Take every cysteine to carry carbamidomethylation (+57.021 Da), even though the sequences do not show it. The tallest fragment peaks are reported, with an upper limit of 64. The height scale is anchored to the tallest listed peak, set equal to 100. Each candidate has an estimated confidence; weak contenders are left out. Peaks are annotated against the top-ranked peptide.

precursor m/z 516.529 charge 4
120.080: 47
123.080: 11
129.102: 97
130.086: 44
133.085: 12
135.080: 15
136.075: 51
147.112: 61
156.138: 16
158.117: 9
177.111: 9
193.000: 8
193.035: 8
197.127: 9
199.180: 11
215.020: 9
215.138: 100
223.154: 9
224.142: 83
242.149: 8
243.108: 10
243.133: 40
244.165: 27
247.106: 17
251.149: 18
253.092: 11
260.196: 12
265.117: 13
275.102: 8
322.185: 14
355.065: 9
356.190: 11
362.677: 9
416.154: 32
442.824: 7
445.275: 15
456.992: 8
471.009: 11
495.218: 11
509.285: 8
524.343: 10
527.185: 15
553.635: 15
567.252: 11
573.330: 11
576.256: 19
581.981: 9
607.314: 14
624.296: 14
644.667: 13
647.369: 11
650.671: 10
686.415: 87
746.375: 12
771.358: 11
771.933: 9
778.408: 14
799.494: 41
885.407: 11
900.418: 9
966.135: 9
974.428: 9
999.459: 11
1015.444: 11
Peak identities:
147.11	y1+ +K
260.20	y2+ +L
445.28	y4+ +NA
573.33	y5+ +Q
686.42	y6+ +L
799.49	y7+ +L
771.93	y13++
650.67	y16+++ +EYD
243.13	b2+ +LE
771.36	b6+
129.10	y1-H2O+
130.09	y1-NH3+
215.14	a2+
356.19	int(LQN)
416.15	int(YDH)
495.22	int(DHLE)
136.08	Imm-Y
Proposed peptides:
- LEYDHLELNHLLQNALK (99%)
Molecular formula: C93H147N25O28 | Monoisotopic mass: 2062.0847 Da | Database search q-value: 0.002 | Protein: mRNA-binding protein PUF2 (PUF2, Q12221)

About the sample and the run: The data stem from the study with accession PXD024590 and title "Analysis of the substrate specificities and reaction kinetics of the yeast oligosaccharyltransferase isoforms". The specimen is from Saccharomyces cerevisiae. Recorded for this sample: strain: BY4742 derivative; material: purified oligosaccharyltransferase complex; genotype: OST3 complex only (ost6 deletion, OST3 overexpression, OST4-1D4 tag); extract: tryptic peptides, EndoH deglycosylated. Digested with trypsin. Instrument used: Q Exactive. Fragmentation used: HCD.